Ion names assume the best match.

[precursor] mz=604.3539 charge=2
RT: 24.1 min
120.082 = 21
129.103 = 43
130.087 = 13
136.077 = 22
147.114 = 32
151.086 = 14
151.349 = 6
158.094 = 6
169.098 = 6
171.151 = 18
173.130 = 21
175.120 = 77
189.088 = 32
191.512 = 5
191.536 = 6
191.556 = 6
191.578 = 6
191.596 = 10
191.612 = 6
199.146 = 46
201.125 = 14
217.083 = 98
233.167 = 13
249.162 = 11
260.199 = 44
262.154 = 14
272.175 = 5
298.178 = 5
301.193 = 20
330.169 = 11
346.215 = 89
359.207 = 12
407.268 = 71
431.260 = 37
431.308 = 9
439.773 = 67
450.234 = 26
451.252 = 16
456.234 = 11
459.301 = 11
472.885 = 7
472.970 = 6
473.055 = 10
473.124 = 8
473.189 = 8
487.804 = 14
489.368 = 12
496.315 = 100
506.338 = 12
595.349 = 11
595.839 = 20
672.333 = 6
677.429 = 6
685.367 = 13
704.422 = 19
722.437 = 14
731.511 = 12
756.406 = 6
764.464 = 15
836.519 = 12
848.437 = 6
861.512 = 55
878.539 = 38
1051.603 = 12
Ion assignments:
| m/z | ion |
|---|---|
| 175.120 | y1 +R |
| 878.539 | y7 |
| 439.773 | y7²⁺ |
| 496.315 | y8²⁺ +L |
| 217.083 | b2 +SE |
| 330.169 | b3 +L |
| 158.094 | y1-NH3 |
| 451.252 | y3-NH3 |
| 677.429 | y5-NH3 |
| 764.464 | y6-NH3 |
| 861.512 | y7-NH3 |
| 431.260 | y7-NH3²⁺ |
| 487.804 | y8-NH3²⁺ |
| 189.088 | a2 |
| 595.349 | parent-H2O²⁺ |
| 595.839 | parent-NH3²⁺ |
| 173.130 | int SL-CO |
| 201.125 | int SL |
| 298.178 | int LPS |
| 704.422 | int PSLIHR |
Peptide call: SELPSLIHRR, probability 0.90
Molecular formula: C52H90N18O15
Mass error: +8.2 ppm
Matched intensity: 47%
Backbone bonds with an ion: 3 of 9
Source protein: DNA repair endonuclease XPF (ERCC4, Q92889)
Location: 693-702
Protein's organism: Homo sapiens
Measured neutral mass: 1206.693 Da
Order taken from the database: S1-E2, P4-R9

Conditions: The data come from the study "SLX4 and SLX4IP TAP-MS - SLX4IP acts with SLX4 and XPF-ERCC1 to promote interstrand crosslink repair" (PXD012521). Taxonomy: Homo sapiens. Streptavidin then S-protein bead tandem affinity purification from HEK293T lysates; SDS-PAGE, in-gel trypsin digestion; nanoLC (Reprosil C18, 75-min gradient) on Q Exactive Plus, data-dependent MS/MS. Sample conditions: strain: HEK293T; material: cells; treatment: untreated; extract: tandem affinity purification (streptavidin and S-protein beads). Proteolysis: trypsin. The technique used to fragment the peptides was HCD.